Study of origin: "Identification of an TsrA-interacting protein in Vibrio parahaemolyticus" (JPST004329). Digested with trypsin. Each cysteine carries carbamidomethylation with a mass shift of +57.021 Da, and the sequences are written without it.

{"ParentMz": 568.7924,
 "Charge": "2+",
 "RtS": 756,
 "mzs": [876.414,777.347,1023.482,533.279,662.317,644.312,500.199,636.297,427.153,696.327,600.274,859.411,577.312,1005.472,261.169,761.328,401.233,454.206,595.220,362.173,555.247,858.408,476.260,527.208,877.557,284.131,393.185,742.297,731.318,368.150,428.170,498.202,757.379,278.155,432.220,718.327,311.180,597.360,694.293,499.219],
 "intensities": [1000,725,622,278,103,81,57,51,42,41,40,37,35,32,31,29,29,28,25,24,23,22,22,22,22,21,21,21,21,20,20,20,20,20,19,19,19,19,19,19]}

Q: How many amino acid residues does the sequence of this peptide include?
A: The peptide is 10 residues long.

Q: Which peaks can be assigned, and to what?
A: 876.414 is y8; 777.347 is y7; 1023.482 is y9; 533.279 is y5; 662.317 is y6; 644.312 is y6-18; 859.411 is b8; 1005.472 is y9-18; 362.173 is y3-17; 858.408 is y8-18; 476.260 is y4; 278.155 is y2

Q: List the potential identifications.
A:
* IFVDEGPTMK (prob. 0.99)

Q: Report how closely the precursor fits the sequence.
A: m/z calculated: 568.7864. Resulting error: +10.5 ppm.

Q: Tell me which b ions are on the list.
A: b8.

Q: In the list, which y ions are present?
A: y2, y4, y5, y6, y7, y8 and y9.